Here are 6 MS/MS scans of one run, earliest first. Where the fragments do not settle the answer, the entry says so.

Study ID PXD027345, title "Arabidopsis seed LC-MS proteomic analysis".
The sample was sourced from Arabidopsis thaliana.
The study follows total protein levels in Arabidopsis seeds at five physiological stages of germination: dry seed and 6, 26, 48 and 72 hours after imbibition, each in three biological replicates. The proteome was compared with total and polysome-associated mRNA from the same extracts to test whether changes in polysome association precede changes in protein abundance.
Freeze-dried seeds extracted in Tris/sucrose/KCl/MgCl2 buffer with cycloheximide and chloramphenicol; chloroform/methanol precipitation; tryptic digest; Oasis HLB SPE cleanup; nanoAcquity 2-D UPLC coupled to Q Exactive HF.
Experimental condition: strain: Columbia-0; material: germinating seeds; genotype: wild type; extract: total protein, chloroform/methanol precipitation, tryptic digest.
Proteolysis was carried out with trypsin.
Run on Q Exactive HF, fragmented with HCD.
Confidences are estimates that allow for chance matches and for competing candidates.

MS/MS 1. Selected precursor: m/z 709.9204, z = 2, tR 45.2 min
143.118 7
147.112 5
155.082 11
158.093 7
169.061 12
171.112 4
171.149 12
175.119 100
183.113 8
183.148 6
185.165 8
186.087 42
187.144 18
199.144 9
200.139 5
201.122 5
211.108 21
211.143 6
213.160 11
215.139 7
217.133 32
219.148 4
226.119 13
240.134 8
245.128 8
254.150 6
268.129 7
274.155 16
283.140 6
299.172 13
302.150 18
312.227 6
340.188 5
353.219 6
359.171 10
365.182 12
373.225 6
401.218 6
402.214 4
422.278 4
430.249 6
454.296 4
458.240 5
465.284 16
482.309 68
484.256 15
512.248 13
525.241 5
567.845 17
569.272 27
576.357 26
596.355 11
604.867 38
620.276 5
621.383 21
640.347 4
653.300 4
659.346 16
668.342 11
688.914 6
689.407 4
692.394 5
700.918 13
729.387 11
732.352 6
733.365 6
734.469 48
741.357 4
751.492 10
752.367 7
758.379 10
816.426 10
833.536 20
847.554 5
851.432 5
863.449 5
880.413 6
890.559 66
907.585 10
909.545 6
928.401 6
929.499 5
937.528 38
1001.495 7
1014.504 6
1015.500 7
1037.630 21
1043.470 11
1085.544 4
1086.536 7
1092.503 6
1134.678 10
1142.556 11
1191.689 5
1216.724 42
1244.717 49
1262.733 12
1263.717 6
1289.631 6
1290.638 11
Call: VQ[-17.0265]GPFGVIRPPLR
Reliability: 0.75
Other possibilities: none close
Measured neutral mass: 1417.826 Da
Peaks accounted for:
* 155.082 = internal-GP
* 158.093 = y1-NH3
* 169.061 = internal-Q[-17.0265]G
* 175.119 = y1
* 183.113 = a2
* 183.148 = internal-PL-CO
* 185.165 = internal-VI-CO
* 211.108 = b2
* 211.143 = internal-PL
* 213.160 = internal-VI
* 217.133 = internal-PF-CO
* 240.134 = a3
* 245.128 = internal-PF
* 268.129 = b3
* 302.150 = internal-GPF
* 359.171 = internal-GPFG
* 365.182 = b4
* 401.218 = internal-PFGV
* 454.296 = y8²⁺
* 465.284 = y4-NH3
* 482.309 = y4
* 484.256 = a5
* 512.248 = b5
* 567.845 = y10-NH3²⁺
* 569.272 = b6
* 576.357 = y10²⁺
* 596.355 = y11-NH3²⁺
* 604.867 = y11²⁺
* 621.383 = y5-NH3
* 640.347 = a7
* 668.342 = b7
* 700.918 = parent-H2O²⁺
* 734.469 = y6-NH3
* 751.492 = y6
* 833.536 = y7-NH3
* 890.559 = y8-NH3
* 907.585 = y8
* 937.528 = b9
* 1037.630 = y9-NH3
* 1134.678 = y10-NH3
* 1216.724 = a12
* 1244.717 = b12

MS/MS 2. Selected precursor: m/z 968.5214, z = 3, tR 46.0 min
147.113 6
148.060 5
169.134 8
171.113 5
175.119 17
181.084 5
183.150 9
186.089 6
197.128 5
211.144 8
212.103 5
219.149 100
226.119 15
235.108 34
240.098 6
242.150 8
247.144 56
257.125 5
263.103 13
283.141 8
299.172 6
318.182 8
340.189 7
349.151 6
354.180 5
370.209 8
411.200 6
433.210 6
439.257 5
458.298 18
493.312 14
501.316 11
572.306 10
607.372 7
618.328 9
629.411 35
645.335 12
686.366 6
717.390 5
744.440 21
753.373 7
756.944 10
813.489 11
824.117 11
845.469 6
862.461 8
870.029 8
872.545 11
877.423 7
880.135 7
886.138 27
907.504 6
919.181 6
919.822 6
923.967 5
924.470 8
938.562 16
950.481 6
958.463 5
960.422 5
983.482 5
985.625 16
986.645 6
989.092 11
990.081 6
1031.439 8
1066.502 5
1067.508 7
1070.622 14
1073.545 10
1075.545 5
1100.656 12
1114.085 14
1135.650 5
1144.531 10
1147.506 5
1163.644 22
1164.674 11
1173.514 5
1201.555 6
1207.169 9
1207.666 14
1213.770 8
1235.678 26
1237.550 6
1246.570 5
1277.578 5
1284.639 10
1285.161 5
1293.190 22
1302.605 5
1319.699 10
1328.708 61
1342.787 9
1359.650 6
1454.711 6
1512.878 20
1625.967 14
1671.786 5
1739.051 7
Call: FVADGSGEYTHLLGLELDLKDKGLGVR picked at isotope +1
Reliability: 0.99
Other possibilities: none close
PTMs: none
Molecular formula: C130H208N34O41
Matched intensity: 57%
Measured neutral mass: 2902.542 Da (M+1 peak)
Peaks accounted for:
* 171.113 = internal-VA
* 175.119 = y1
* 219.149 = a2
* 247.144 = b2
* 318.182 = b3
* 433.210 = b4
* 493.312 = y9²⁺
* 501.316 = y5
* 607.372 = y11²⁺
* 629.411 = y6
* 744.440 = y7
* 756.944 = y14²⁺
* 813.489 = y15²⁺
* 862.461 = y24³⁺
* 870.029 = y16²⁺
* 872.545 = y8
* 886.138 = y25³⁺
* 938.562 = y17²⁺
* 950.481 = b18-H2O²⁺
* 985.625 = y9
* 989.092 = y18²⁺
* 1070.622 = y19²⁺
* 1100.656 = y10
* 1163.644 = y21²⁺
* 1207.169 = y22²⁺
* 1207.666 = y22²⁺ M+1
* 1235.678 = y23²⁺
* 1277.578 = b12
* 1293.190 = y24²⁺
* 1319.699 = y25-H2O²⁺
* 1328.708 = y25²⁺
* 1342.787 = y12
* 1512.878 = y14
* 1625.967 = y15
* 1671.786 = b16-H2O
* 1739.051 = y16

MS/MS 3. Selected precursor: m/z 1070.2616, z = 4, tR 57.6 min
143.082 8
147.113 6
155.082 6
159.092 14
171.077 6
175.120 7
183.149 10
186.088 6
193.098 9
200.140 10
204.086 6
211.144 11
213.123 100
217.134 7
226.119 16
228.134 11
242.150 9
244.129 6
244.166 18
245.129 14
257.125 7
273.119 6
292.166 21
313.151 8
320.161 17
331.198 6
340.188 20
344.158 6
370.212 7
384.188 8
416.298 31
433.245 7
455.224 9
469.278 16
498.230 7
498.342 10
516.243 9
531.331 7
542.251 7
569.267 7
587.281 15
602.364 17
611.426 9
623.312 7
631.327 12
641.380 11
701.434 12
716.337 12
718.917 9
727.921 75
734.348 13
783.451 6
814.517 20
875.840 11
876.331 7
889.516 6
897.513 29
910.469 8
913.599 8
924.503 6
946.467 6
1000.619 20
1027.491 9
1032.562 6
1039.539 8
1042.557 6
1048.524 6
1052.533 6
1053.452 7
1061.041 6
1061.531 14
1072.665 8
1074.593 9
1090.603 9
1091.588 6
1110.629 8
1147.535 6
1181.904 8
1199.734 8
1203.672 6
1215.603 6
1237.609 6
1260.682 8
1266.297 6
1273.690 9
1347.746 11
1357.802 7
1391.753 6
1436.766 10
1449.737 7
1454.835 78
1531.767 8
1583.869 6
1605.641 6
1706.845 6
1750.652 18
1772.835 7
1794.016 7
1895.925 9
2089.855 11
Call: AATSGQAFPQC[+57.0215]VFDHWEMMSSDPLEPGTQASVLVADIRK picked at isotope +1
Reliability: 0.85
Other possibilities: AATSGQAFPQ[+0.9840]C[+57.0215]VFDHWEMMSSDPLEPGTQASVLVADIRK (prob. 0.15)
A deamidated peptide is hard to tell from a heavier isotope of the unmodified one.
PTMs: carbamidomethylation on C11
Molecular formula: C186H286N50O60S3
Matched intensity: 50%
Protein match: Elongation factor 2 (LOS1, Q9ASR1)
Taxon: Arabidopsis thaliana
Measured neutral mass: 4277.017 Da (M+1 peak)
Peaks accounted for, assuming the first:
* 143.082 = b2
* 147.113 = y1
* 155.082 = internal-PG
* 159.092 = W immonium
* 183.149 = internal-PL-CO
* 186.088 = internal-GQ
* 200.140 = y3-NH3²⁺
* 211.144 = internal-PL
* 217.134 = internal-FP-CO
* 226.119 = b3-H2O
* 244.129 = b3
* 245.129 = internal-FP
* 257.125 = internal-GQA
* 273.119 = internal-SGQ
* 313.151 = b4-H2O
* 340.188 = internal-PLE
* 344.158 = internal-SGQA
* 384.188 = internal-PGTQ
* 416.298 = y3
* 455.224 = internal-PGTQA
* 498.230 = b6-H2O
* 516.243 = b6
* 531.331 = y4
* 569.267 = b7-H2O
* 587.281 = b7
* 602.364 = y5
* 701.434 = y6
* 716.337 = b8-H2O
* 718.917 = y14-H2O²⁺
* 727.921 = y14²⁺
* 734.348 = b8
* 783.451 = y15-H2O²⁺
* 814.517 = y7
* 897.513 = y17²⁺
* 913.599 = y8
* 1000.619 = y9
* 1181.904 = y31³⁺
* 1237.609 = y23²⁺
* 1357.802 = y13
* 1454.835 = y14
* 1583.869 = y15
* 1794.016 = y17

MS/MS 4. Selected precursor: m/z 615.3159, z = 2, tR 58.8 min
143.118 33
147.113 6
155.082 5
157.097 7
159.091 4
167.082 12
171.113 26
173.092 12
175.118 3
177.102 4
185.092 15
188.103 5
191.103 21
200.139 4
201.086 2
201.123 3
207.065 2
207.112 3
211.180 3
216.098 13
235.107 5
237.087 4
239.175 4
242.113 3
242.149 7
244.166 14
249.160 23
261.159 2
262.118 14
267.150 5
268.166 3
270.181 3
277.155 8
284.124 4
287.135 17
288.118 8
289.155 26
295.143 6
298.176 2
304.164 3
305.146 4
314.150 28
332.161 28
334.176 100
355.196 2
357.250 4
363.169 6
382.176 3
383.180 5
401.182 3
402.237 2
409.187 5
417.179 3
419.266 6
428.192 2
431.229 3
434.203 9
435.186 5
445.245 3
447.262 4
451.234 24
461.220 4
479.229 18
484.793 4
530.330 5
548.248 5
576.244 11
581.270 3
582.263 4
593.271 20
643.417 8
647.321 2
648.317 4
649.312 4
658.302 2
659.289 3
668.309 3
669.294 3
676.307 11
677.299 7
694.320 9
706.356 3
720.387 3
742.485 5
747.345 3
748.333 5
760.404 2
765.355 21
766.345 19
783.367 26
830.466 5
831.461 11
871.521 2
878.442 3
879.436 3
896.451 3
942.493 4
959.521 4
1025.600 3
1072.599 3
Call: GLYLPSFFNTA
Reliability: 0.99
Other possibilities: none close
PTMs: none
Molecular formula: C60H84N12O16
Mass error: +3.6 ppm
Matched intensity: 53%
Measured neutral mass: 1228.617 Da
Peaks accounted for:
* 143.118 = a2
* 171.113 = b2
* 173.092 = y2-H2O
* 191.103 = y2
* 287.135 = y3-H2O
* 288.118 = y3-NH3
* 298.176 = internal-LPS
* 305.146 = y3
* 314.150 = internal-PSF-H2O
* 332.161 = internal-PSF
* 334.176 = b3
* 363.169 = internal-FNT
* 382.176 = internal-SFF
* 409.187 = internal-FFN
* 419.266 = a4
* 434.203 = y4-H2O
* 435.186 = y4-NH3
* 445.245 = internal-LPSF
* 447.262 = b4
* 479.229 = internal-PSFF
* 581.270 = y5-H2O
* 593.271 = internal-PSFFN
* 668.309 = y6-H2O
* 669.294 = y6-NH3
* 694.320 = internal-PSFFNT
* 760.404 = b7-H2O
* 765.355 = y7-H2O
* 766.345 = y7-NH3
* 783.367 = y7
* 878.442 = y8-H2O
* 896.451 = y8

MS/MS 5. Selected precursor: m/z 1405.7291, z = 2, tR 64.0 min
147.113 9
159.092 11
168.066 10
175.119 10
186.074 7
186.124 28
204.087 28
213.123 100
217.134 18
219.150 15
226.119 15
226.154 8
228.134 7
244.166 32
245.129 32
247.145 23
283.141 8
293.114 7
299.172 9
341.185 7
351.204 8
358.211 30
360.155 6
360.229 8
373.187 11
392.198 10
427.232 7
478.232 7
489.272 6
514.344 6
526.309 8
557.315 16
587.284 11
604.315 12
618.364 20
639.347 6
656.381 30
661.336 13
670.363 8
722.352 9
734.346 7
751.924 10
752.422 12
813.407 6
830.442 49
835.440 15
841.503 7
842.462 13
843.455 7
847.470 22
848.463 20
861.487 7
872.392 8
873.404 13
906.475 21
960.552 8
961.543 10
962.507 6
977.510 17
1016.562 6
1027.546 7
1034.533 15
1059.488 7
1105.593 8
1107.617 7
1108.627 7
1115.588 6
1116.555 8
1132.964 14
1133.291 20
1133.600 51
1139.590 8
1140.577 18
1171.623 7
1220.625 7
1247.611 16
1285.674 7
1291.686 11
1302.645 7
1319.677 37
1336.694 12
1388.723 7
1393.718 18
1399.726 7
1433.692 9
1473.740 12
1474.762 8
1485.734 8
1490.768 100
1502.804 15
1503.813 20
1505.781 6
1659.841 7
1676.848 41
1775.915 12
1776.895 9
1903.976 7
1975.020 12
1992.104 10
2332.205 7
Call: YEGKPFLAQVWPGPVYFPDFLNPK picked at isotope +1
Reliability: 0.99
Other possibilities: none close
PTMs: none
Molecular formula: C140H193N29O33
Matched intensity: 52%
Measured neutral mass: 2809.444 Da (M+1 peak)
Peaks accounted for:
* 147.113 = y1
* 159.092 = W immonium
* 186.124 = internal-GK
* 217.134 = internal-PF-CO
* 226.154 = y2-H2O
* 228.134 = internal-QV
* 244.166 = y2
* 245.129 = internal-PF
* 293.114 = b2
* 299.172 = internal-AQV
* 341.185 = y3-NH3
* 351.204 = internal-PGPV
* 358.211 = y3
* 360.155 = internal-FPD
* 478.232 = b4
* 587.284 = internal-PDFLN
* 604.315 = internal-PVYFP
* 618.364 = y5
* 656.381 = internal-PFLAQV
* 661.336 = internal-PGPVYF
* 722.352 = b6
* 830.442 = y7
* 835.440 = b7
* 906.475 = b8
* 977.510 = y8
* 1034.533 = b9
* 1115.588 = b10-H2O
* 1133.600 = b10
* 1140.577 = y9
* 1291.686 = a11
* 1302.645 = b11-NH3
* 1319.677 = b11
* 1336.694 = y11
* 1393.718 = y12
* 1490.768 = y13
* 1676.848 = y14
* 1775.915 = y15
* 1903.976 = y16
* 1975.020 = y17
* 2332.205 = y20

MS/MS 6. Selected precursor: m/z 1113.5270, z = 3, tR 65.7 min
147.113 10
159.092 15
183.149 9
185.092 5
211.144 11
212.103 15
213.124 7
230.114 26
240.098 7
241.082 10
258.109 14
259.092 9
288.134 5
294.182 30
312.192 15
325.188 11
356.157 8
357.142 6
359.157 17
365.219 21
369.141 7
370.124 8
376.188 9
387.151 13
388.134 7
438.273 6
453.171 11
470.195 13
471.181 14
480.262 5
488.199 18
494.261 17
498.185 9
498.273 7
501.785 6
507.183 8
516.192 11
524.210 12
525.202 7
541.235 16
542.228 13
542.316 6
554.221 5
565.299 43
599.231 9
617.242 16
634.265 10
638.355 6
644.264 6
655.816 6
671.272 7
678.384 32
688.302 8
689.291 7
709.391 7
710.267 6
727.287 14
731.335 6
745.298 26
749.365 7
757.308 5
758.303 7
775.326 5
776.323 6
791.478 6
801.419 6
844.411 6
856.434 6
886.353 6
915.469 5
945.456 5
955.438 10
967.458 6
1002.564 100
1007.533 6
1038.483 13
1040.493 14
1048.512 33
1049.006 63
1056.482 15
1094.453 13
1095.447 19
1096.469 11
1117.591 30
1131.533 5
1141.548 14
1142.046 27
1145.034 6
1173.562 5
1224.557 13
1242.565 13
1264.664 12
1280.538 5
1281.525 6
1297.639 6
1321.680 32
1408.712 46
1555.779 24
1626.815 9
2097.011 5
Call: TQEEQ[+0.9840]QPLTWPSGN[+0.9840]NAFSGFDPNIIAEAFK
Reliability: 0.50
Other possibilities: TQEEQ[+0.9840]QPLTWPSGNN[+0.9840]AFSGFDPNIIAEAFK (prob. 0.35); TQEEQ[+0.9840]QPLTWPSGNNAFSGFDPNIIAEAFK picked at isotope +1 (prob. 0.10)
Protein match: Cupin type-1 domain-containing protein (AN1_LOCUS428, A0A5S9SG14)
Taxon: Arabidopsis thaliana
Measured neutral mass: 3337.559 Da
Peaks accounted for, assuming the first:
* 147.113 = y1
* 159.092 = W immonium
* 183.149 = internal-PL-CO
* 185.092 = internal-PS
* 211.144 = internal-PL
* 212.103 = b2-H2O
* 230.114 = b2
* 240.098 = internal-QE-H2O
* 241.082 = internal-EE-H2O
* 258.109 = internal-QE
* 259.092 = internal-EE
* 288.134 = internal-TW
* 294.182 = y2
* 312.192 = internal-PLT
* 325.188 = internal-PNI
* 357.142 = internal-PSGN[+0.9840]
* 359.157 = b3
* 365.219 = y3
* 369.141 = internal-QEE-H2O
* 370.124 = internal-EEQ[+0.9840]-H2O
* 387.151 = internal-QEE
* 388.134 = internal-EEQ[+0.9840]
* 438.273 = internal-PNII
* 471.181 = internal-PSGN[+0.9840]N
* 488.199 = b4
* 494.261 = y4
* 498.273 = internal-PLTW
* 501.785 = y9²⁺
* 516.192 = internal-QEEQ[+0.9840]
* 565.299 = y5
* 599.231 = b5-H2O
* 617.242 = b5
* 638.355 = internal-PNIIAE
* 678.384 = y6
* 727.287 = b6-H2O
* 745.298 = b6
* 955.438 = b8
* 1002.564 = y9
* 1038.483 = b9-H2O
* 1040.493 = y20-NH3²⁺
* 1049.006 = y20²⁺
* 1056.482 = b9
* 1117.591 = y10
* 1142.046 = y21²⁺
* 1224.557 = b10-H2O
* 1242.565 = b10
* 1264.664 = y11
* 1297.639 = y24²⁺
* 1321.680 = y12
* 1408.712 = y13
* 1555.779 = y14
* 1626.815 = y15
* 2097.011 = y20